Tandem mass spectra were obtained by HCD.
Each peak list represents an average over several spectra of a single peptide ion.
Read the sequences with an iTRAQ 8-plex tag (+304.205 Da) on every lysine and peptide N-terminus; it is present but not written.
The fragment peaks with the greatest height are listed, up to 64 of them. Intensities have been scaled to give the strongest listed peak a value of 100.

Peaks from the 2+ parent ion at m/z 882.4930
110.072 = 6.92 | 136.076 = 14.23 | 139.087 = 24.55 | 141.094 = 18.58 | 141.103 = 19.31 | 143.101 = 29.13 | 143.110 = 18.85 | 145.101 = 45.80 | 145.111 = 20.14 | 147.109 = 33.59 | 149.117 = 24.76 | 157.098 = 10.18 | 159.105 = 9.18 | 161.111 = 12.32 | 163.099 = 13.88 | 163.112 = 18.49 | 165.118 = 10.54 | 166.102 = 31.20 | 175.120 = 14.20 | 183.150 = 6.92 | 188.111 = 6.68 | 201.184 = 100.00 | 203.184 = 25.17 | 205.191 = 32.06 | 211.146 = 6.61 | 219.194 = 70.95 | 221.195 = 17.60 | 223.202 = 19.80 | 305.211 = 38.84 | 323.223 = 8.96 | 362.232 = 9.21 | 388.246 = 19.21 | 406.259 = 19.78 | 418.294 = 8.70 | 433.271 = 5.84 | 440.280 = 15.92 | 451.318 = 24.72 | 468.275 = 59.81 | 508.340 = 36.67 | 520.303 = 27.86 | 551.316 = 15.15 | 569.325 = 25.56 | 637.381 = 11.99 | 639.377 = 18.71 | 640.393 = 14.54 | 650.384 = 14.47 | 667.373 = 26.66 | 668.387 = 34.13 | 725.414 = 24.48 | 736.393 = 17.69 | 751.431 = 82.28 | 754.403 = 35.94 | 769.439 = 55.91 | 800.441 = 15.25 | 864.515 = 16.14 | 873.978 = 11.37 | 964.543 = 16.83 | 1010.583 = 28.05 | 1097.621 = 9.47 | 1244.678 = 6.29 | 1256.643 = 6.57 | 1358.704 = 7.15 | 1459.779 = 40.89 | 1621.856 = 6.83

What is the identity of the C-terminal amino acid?
K, lysine.

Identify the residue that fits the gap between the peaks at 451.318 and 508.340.
Observed difference: 57.022. Matching residue: glycine (G). Residue mass: 57.021.

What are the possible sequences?
TNFSPIYEGK - confident, 99%

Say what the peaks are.
451.32 -> y1+ +K, 508.34 -> y2+ +G, 637.38 -> y3+ +E, 800.44 -> y4+ +Y, 1010.58 -> y6+ +PI, 1097.62 -> y7+ +S, 1244.68 -> y8+ +F, 406.26 -> b1+ +T, 520.30 -> b2+ +N, 667.37 -> b3+ +F, 754.40 -> b4+ +S, 964.54 -> b6+ +PI, 1256.64 -> b8+ +YE, 736.39 -> b4-H2O+, 639.38 -> a3+, 873.98 -> precursor-NH3++, 136.08 -> Imm-Y, 305.21 -> intact tag